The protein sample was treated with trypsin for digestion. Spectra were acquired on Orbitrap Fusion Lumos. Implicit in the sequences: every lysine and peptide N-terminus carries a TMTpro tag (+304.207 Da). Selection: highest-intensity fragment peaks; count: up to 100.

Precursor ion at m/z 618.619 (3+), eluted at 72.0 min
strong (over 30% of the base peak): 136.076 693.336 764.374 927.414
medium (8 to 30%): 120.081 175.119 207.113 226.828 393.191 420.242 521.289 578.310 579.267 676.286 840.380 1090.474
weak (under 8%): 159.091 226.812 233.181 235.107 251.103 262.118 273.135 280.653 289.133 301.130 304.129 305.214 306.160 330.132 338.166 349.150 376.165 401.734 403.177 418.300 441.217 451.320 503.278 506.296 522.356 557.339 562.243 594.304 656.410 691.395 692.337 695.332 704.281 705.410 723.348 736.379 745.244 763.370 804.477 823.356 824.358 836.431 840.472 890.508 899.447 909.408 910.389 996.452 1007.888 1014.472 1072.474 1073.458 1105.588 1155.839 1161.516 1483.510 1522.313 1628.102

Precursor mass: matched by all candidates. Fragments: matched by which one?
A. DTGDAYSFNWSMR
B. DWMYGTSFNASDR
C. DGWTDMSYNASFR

A
Matches (b and y ions) = 13 for A, 2 for B and 4 for C.

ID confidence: confident
Ion assignments: 120.08 imm. F | 136.08 imm. Y | 159.09 imm. W | 175.12 y1 | 207.11 AY-CO internal | 235.11 AY internal | 251.10 YS internal | 262.12 FN internal | 273.14 NW-CO internal | 289.13 y2-NH3 | 301.13 NW internal | 305.21 whole tag | 306.16 y2 | 349.15 SFN internal | 376.17 y3-NH3 | 393.19 y3 | 420.24 b1 | 503.28 b2-H2O | 521.29 b2 | 562.24 y4-NH3 | 578.31 b3 | 579.27 y4 | 676.29 y5-NH3 | 693.34 b4 | 736.38 a5 | 764.37 b5 | 823.36 y6-NH3 | 840.38 y6 | 909.41 y7-H2O | 910.39 y7-NH3 | 927.41 y7 | 996.45 b7-H2O | 1014.47 b7 | 1072.47 y8-H2O | 1073.46 y8-NH3 | 1090.47 y8
Probable co-eluting peptide: SSDEIQSFVLTPAR, charge 3, m/z 618.67; its peaks: 557.34 y5 | 594.30 b3 | 656.41 y6 | 723.35 b4 | 836.43 b5 | 890.51 y8